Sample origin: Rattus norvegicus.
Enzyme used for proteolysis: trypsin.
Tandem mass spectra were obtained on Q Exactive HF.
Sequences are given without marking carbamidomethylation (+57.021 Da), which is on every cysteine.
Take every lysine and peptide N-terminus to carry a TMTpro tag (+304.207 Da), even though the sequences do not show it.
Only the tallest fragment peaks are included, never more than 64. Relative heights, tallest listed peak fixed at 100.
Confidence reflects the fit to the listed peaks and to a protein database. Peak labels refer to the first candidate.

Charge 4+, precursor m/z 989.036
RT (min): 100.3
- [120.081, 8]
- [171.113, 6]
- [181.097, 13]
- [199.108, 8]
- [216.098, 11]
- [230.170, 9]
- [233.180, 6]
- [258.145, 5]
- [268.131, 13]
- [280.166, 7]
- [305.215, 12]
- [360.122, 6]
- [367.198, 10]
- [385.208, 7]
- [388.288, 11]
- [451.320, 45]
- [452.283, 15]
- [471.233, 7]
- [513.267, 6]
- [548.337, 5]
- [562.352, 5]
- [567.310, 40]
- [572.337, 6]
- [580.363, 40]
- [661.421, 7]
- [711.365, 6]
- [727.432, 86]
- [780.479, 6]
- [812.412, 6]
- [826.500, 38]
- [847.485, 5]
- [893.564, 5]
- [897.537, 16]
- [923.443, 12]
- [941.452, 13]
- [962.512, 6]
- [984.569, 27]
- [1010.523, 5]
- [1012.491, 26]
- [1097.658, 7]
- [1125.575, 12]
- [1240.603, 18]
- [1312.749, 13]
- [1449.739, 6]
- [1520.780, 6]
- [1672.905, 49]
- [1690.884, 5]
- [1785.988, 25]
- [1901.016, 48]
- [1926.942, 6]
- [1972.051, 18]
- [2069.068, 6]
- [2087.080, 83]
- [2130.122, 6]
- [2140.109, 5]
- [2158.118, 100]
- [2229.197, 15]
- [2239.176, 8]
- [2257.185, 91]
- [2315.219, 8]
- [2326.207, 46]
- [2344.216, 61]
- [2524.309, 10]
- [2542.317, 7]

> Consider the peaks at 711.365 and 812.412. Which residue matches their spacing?
The peaks are 101.047 apart, matching threonine (T) with residue mass 101.048.

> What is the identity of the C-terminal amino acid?
Lysine (K)

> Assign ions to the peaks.
451.320 y1 +K | 580.363 y2 +E | 727.432 y3 +F | 826.500 y4 +V | 897.537 y5 +A | 984.569 y6 +S | 1097.658 y7 +L | 1312.749 y9 +SQ | 452.283 b1 +F | 567.310 b2 +N(+0.98) | 711.365 b4 +GS | 812.412 b5 +T | 941.452 b6 +E | 1012.491 b7 +A | 1125.575 b8 +L | 1240.603 b9 +D | 1672.905 b10 +K | 1785.988 b11 +L | 1901.016 b12 +D | 1972.051 b13 +A | 2087.080 b14 +D | 2158.118 b15 +A | 2257.185 b16 +V | 2344.216 b17 +S | 2542.317 b19 +PT | 562.352 y2-H2O | 923.443 b6-H2O | 2069.068 b14-H2O | 2140.109 b15-H2O | 2239.176 b16-H2O | 2326.207 b17-H2O | 2524.309 b19-H2O | 2130.122 a15 | 2229.197 a16 | 171.113 int. AV | 181.097 int. PT-H2O | 199.108 int. PT | 216.098 int. SQ | 258.145 int. AVS | 385.208 int. VSPT | 513.267 int. PTVSQ | 548.337 int. DK | 661.421 int. LDK | 120.081 immonium F | 305.215 tag ion

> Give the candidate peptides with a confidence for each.
FN(+0.98)GSTEALDKLDADAVSPTVSQLSAVFEK
ID confidence: 99%
Also possible: none close

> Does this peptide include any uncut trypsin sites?
1 skipped, after K10.

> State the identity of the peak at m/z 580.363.
Identity of m/z 580.363: y2 - the last 2 residues (EK), charge 1+.

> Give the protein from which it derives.
Neurabin-2 (Ppp1r9b, O35274), residues 189 to 217 (not unique: other genes encoding it, 1).